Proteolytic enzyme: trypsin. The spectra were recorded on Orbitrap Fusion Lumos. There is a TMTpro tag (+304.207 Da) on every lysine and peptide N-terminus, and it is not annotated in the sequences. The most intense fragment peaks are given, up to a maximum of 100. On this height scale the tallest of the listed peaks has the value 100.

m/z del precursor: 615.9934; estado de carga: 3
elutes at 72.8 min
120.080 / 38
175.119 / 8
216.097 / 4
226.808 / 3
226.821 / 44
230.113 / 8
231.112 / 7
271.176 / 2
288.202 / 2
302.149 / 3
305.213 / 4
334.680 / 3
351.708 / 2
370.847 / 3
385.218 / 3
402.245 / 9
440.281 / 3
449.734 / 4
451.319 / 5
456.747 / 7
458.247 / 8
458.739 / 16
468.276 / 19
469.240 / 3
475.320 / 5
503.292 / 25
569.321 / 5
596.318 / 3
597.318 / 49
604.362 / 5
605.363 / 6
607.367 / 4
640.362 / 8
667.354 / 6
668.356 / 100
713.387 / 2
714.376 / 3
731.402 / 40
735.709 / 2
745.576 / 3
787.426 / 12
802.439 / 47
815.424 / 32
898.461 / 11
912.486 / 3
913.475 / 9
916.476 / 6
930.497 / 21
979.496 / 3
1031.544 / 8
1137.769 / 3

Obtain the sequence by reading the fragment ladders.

Precursor neutral mass is 1844.958 Da (m/z 615.9934, charge state 3+).

y ions read from the C-terminal end; the starting point is water plus a proton (19.018):
y1 175.119: +156.101 = R
y2 288.202: +113.083 = L/I
y3 402.245: +114.043 = N
y4 503.292: +101.047 = T
y6 731.402: +228.110 = maybe D + L/I, or E + V, or M + P; order not shown
y7 802.439: +71.037 = A
y8 930.497: +128.058 = Q
y9 1031.544: +101.047 = T
Beyond the last y ion, up to the whole peptide (MH+): 814.42 = an open gap

b ions in order from the N-terminus, measured from a proton (1.007):
b1 468.276: +467.269 = Y with the terminal +304.21
b2 597.318: +129.042 = a mass that would fit E
b3 668.356: +71.038 = A
b4 815.424: +147.068 = F
b5 916.476: +101.052 = T

Putting the steps together: Y<129.042>AFTQA<228.110>TNLR. This is not a full sequence. L = Leu or Ile.

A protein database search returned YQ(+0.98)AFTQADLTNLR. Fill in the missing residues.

Gap 129.042 -> Q(+0.98) (129.043)
Gap 228.110 -> DL (228.111)
Calculated mass 1844.959 Da; observed 1844.958 Da.

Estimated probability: 99%
Ion assignments: immonium F = 120.08, y1 = 175.12, int. TN = 216.10, int. TQ = 230.11, y2-NH3 = 271.18, y2 = 288.20, tag ion = 305.21, y3-NH3 = 385.22, y3 = 402.25, a1 = 440.28, y8-H2O++ = 456.75, b1 = 468.28, y4 = 503.29, a2 = 569.32, b2 = 597.32, a3 = 640.36, b3 = 668.36, y6-H2O = 713.39, y6-NH3 = 714.38, y6 = 731.40, a4 = 787.43, y7 = 802.44, b4 = 815.42, b5-H2O = 898.46, y8-H2O = 912.49, y8-NH3 = 913.48, b5 = 916.48, y8 = 930.50, y9 = 1031.54